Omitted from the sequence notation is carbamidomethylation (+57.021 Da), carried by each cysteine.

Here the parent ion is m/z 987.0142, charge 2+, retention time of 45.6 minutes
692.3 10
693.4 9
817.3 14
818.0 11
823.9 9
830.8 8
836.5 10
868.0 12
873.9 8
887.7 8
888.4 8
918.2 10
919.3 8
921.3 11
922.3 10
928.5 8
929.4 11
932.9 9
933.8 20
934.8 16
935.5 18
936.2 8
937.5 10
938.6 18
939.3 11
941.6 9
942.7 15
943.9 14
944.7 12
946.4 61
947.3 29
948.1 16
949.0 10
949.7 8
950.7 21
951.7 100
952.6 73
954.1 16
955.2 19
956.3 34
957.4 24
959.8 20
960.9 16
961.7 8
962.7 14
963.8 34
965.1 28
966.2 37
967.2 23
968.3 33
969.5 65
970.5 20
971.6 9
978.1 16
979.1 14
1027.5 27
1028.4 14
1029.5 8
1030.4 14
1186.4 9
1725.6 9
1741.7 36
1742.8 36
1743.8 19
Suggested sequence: RAGNVVYGEPIAAGLGTDGR
ID confidence: 60%
Next best: another sequence or form [40%]
Measured neutral mass: 1972.014 Da
Peak annotations:
m/z 817.3: y9 or b8
m/z 928.5: b9-H2O
m/z 929.4: b9-NH3
m/z 946.4: b9
m/z 947.3: b9 iso1
m/z 978.1: p-H2O++
m/z 1027.5: y11
m/z 1028.4: y11 iso1
m/z 1741.7: b18
m/z 1742.8: b18 iso1

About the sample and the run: Sample details: material: liver. Proteins were subjected to digestion with trypsin. The experiment used CID for fragmentation. Fragment tolerance: 0.5 m/z.